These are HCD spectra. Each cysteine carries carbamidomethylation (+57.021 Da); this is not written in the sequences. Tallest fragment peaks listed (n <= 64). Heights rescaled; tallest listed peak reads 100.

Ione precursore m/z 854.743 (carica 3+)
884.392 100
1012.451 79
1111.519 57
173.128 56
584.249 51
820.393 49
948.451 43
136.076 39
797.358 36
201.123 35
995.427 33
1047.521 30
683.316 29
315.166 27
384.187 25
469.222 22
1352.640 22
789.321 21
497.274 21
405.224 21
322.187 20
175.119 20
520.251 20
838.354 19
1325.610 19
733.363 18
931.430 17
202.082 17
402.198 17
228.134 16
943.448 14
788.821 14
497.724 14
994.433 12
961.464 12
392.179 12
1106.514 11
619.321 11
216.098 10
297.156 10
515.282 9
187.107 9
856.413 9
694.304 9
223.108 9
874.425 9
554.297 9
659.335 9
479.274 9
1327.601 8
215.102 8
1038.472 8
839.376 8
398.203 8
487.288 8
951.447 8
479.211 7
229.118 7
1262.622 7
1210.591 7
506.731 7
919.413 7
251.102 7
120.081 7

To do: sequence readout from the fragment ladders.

The precursor at m/z 854.743, charge 3+, has a neutral mass of 2561.207 Da.

From the C-terminus, the y series, with water plus one proton (19.018) as its origin:
y1 175.119: +156.101 = R
y2 322.187: +147.068 = F
y3 469.222: +147.035 = M(+15.99)
y4 584.249: +115.027 = D
y5 683.316: +99.067 = V
y6 797.358: +114.042 = N
y7 884.392: +87.034 = S
y8 1012.451: +128.059 = Q
y9 1111.519: +99.068 = V
y10 1210.591: +99.072 = V
y11 1325.610: +115.019 = D
MH+ exceeds the last y ion by 1236.60, corresponding to a gap, not read here

Here is the b series, read from the N-terminus and starting from a proton (1.007):
b2 201.123: +200.116 = a mass that would fit L/I + S, or T + V
b3 315.166: +114.043 = N
b4 402.198: +87.032 = S
b5 515.282: +113.084 = L/I
b7 659.335: +144.053 = a mass that would fit G + S
b9 874.425: +215.090 = a mass that would fit N + T, or Q + S
b10 961.464: +87.039 = S
b? 1352.640: +391.176 = a gap, not read here

Between the cleavages of b 961.464 and y 1325.610, by the precursor mass: 276.15 = a mass that would fit L/I + Y

The steps fix (200.116 Da)NSL(144.053 Da)(215.090 Da)S(276.15 Da)DVVQSNVDM(+15.99)FR, where a mass stands for residues that they leave open. Mass does not tell L from I, so L stands for either.

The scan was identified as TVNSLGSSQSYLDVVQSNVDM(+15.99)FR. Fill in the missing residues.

TV weighs 200.116, for the gap of 200.116.
GS weighs 144.053, for the gap of 144.053.
SQ weighs 215.091, for the gap of 215.090.
YL weighs 276.147, for the gap of 276.15.
Peptide mass: 2561.207 Da (calculated).

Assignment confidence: very high, 99%
Fragment annotation: 120.081 = imm(F); 136.076 = imm(Y); 173.128 = a2; 175.119 = y1; 187.107 = internal DV-CO; 201.123 = b2; 202.082 = internal NS; 215.102 = internal DV; 216.098 = internal SQ; 223.108 = internal SY-CO; 228.134 = internal VQ; 229.118 = internal LD; 251.102 = internal SY; 297.156 = b3-H2O; 315.166 = b3; 322.187 = y2; 384.187 = b4-H2O; 392.179 = internal YLD; 402.198 = b4; 405.224 = y3-CH4SO; 469.222 = y3; 479.211 = internal SYLD; 487.288 = a5; 497.274 = b5-H2O; 497.724 = y8-H2O++; 506.731 = y8++; 515.282 = b5; 520.251 = y4-CH4SO; 554.297 = b6-H2O; 584.249 = y4; 619.321 = y5-CH4SO; 659.335 = b7; 683.316 = y5; 733.363 = y6-CH4SO; 797.358 = y6; 820.393 = y7-CH4SO; 856.413 = b9-H2O; 874.425 = b9; 884.392 = y7; 943.448 = b10-H2O; 948.451 = y8-CH4SO; 961.464 = b10; 994.433 = y8-H2O; 995.427 = y8-NH3; 1012.451 = y8; 1047.521 = y9-CH4SO; 1106.514 = b11-H2O; 1111.519 = y9; 1210.591 = y10; 1325.610 = y11; 1352.640 = b13